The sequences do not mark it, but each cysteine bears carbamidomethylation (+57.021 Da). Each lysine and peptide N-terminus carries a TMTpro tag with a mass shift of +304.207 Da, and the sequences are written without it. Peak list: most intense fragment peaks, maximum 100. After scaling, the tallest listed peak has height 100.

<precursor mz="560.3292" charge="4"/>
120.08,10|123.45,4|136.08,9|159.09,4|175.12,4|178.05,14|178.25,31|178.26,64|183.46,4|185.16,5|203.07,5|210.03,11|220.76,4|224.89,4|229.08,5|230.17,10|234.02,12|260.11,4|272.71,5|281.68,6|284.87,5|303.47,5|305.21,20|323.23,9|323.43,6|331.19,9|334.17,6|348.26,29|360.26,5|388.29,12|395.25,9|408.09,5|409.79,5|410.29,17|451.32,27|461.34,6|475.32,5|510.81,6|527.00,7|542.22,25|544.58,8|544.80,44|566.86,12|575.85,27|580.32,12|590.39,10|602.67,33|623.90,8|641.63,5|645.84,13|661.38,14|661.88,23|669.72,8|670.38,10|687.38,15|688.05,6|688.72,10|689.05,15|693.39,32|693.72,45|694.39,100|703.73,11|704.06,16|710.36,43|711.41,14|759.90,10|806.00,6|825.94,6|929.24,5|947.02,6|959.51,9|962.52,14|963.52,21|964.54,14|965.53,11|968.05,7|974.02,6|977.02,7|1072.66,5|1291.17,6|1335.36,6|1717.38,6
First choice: RENIVGDAMEVLRK (confidence 0.99)
Modified residues: only the fixed ones
Elemental formula: C84[13C]14H170N24[15N]4O28S
Precursor error: +2.9 ppm
Bonds covered: 8 of 13
Protein match: Probable E3 ubiquitin-protein ligase HERC4 (Herc4, Q6PAV2)
Matched peaks: 305.21 -> cleaved tag; 410.29 -> y(4)++; 451.32 -> y(1); 544.80 -> b(7)++; 575.85 -> y(7)++; 580.32 -> b(8)++; 590.39 -> y(2)-NH3; 645.84 -> b(9)++; 661.88 -> y(9)++; 687.38 -> b(3)-NH3; 710.36 -> b(10)++; 711.41 -> y(10)++; 759.90 -> b(11)++

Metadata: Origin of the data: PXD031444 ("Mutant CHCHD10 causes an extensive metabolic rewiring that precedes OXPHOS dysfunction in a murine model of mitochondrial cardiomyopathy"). Taxon: Mus musculus. Experimental condition: material: heart. Protease used: trypsin. MS instrument: Orbitrap Fusion Lumos | fragmentation: HCD.